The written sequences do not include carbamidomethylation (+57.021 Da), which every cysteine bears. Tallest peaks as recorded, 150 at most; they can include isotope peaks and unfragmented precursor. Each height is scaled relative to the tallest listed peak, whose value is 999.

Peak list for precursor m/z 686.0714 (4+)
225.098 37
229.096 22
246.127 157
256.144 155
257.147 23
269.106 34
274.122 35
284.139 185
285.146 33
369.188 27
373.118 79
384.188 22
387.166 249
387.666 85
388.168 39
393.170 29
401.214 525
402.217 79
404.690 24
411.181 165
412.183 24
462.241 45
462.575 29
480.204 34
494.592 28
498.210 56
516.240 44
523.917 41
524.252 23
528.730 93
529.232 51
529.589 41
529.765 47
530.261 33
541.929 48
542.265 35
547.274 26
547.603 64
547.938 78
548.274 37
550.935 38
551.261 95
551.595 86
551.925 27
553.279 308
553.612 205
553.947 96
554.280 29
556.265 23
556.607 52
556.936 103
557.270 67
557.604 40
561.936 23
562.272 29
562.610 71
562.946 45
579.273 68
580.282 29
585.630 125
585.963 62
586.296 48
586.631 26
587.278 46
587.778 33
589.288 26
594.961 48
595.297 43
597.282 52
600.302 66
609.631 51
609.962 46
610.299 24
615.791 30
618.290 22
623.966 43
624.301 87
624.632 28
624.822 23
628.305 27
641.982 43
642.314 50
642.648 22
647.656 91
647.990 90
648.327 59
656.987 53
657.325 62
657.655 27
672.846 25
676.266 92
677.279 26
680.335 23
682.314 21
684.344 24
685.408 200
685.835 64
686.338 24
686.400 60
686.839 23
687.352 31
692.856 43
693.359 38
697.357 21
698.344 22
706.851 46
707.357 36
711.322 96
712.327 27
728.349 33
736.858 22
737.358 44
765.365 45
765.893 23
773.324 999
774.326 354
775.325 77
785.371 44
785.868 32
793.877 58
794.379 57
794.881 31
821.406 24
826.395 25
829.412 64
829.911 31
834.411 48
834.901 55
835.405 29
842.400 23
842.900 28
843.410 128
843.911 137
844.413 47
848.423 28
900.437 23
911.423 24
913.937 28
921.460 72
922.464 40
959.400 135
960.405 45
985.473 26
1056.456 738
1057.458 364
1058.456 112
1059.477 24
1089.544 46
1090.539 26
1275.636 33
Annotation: 225.098 = int. HS, 246.127 = a2, 256.144 = int. PW-CO, 257.147 = int. PW-CO M+1, 274.122 = b2, 284.139 = int. PW, 285.146 = int. PW M+1, 373.118 = int. PCD, 384.188 = y3-NH3, 387.166 = y6^2+, 387.666 = y6^2+ M+1, 388.168 = y6^2+ M+2, 393.170 = b3-H2O, 401.214 = y3, 402.217 = y3 M+1, 404.690 = b8^2+, 411.181 = b3, 412.183 = b3 M+1, 480.204 = y7^2+, 498.210 = b4, 516.240 = y4, 528.730 = y8^2+, 529.232 = y8^2+ M+1, 529.589 = b15^3+, 529.765 = b10^2+, 562.610 = b16^3+, 562.946 = b16^3+ M+1, 579.273 = b5-H2O, 580.282 = b5-H2O M+1, 587.278 = b11^2+, 587.778 = b11^2+ M+1, 594.961 = b17^3+, 595.297 = b17^3+ M+1, 597.282 = b5, 615.791 = b12^2+, 656.987 = b18^3+, 657.325 = b18^3+ M+1, 657.655 = b18^3+ M+2, 676.266 = y5, 711.322 = b7, 712.327 = b7 M+1, 728.349 = b14-NH3^2+, 736.858 = b14^2+, 773.324 = y6, 774.326 = y6 M+1, 775.325 = y6 M+2, 785.371 = b15-NH3^2+, 785.868 = b15-NH3^2+ M+1, 793.877 = b15^2+, 794.379 = b15^2+ M+1, 794.881 = b15^2+ M+2, 834.411 = b16-H2O^2+, 834.901 = b16-NH3^2+, 835.405 = b16-NH3^2+ M+1, 843.410 = b16^2+, 843.911 = b16^2+ M+1, 844.413 = b16^2+ M+2, 921.460 = b9, 922.464 = b9 M+1, 959.400 = y7, 960.405 = y7 M+1, 1056.456 = y8, 1057.458 = y8 M+1, 1058.456 = y8 M+2
Proposed sequence: CLHSVGGPLHDGKNNVPWPCDPER
Match probability: 99%
PTMs: only the fixed ones; Explained intensity: 62%; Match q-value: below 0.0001; Taxon: Nematostella vectensis; Stretches of unproven order: C1-L2, K13-N14, P22-R24

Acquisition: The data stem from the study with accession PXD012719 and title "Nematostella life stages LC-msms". The sample under study is from Nematostella vectensis. The enzyme used for digestion was trypsin. Fragmentation: HCD; instrument: Q Exactive.